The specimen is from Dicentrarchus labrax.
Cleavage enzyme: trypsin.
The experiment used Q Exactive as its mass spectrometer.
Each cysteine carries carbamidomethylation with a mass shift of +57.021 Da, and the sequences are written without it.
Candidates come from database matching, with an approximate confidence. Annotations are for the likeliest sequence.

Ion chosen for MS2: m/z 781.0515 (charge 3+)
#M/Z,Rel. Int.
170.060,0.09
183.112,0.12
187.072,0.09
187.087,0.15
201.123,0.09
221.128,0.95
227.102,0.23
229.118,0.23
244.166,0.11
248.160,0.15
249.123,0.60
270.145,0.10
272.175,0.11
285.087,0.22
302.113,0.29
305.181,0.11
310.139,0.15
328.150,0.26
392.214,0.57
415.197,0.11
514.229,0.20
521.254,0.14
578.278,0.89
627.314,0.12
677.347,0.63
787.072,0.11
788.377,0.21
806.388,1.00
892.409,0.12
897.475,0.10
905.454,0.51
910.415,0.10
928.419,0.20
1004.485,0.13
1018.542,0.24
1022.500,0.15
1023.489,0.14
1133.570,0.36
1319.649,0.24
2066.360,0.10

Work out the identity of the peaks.
| m/z | ion |
|---|---|
| 248.160 | y2+ |
| 305.181 | y3+ |
| 392.214 | y4+ |
| 521.254 | y5+ |
| 578.278 | y6+ |
| 677.347 | y7+ |
| 806.388 | y8+ |
| 905.454 | y9+ |
| 1018.542 | y10+ |
| 1133.570 | y11+ |
| 1319.649 | y12+ |
| 249.123 | b2+ |
| 1022.500 | b8+ |
| 788.377 | y8-H2O+ |
| 1004.485 | b8-H2O+ |
| 221.128 | a2+ |
| 187.072 | internal GE |
| 201.123 | internal DL-CO |
| 227.102 | internal PE |
| 229.118 | internal DL |
| 302.113 | internal WD |
| 310.139 | internal PET-H2O |
| 328.150 | internal PET |
| 415.197 | internal IWD |
| 514.229 | internal PETW |
| 627.314 | internal PETWI |

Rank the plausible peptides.
TFFPETWIWDLVEVGESGTK
Posterior probability: 0.99